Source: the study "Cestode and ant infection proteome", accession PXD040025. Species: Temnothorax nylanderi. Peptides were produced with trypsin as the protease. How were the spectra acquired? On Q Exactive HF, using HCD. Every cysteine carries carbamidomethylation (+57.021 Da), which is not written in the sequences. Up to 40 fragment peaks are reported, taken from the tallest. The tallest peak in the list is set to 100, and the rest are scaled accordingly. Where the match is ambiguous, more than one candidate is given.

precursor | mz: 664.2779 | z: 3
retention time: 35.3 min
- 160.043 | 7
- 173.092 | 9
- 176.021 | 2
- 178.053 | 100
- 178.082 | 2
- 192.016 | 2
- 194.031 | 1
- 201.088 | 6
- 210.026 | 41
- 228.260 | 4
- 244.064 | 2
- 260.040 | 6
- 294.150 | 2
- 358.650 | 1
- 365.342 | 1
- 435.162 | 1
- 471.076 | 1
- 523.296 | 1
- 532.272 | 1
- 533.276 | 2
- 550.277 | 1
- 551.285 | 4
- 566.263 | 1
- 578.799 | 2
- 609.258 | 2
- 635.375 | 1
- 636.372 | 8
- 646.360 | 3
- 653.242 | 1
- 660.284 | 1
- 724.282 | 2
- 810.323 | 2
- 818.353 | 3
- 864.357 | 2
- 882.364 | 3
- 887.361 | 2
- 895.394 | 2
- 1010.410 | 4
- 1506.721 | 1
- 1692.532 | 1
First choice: AEEEGHLEDVGTDDEAM[Oxidation]K
Estimated probability: 90%
Modified residues: oxidation on M17
Calculated mass: 1989.8109 Da
Error: +0.5 ppm
Bonds covered: 7 of 17
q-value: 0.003
Neutral mass: 1989.812 Da
Fragment ions: 173.092: a2, 201.088: b2, 294.150: y2, 609.258: y5, 660.284: y6-CH4SO, 724.282: y6, 818.353: y8-CH4SO, 864.357: y8-H2O, 882.364: y8, 887.361: y16-NH3++, 895.394: b8, 1010.410: b9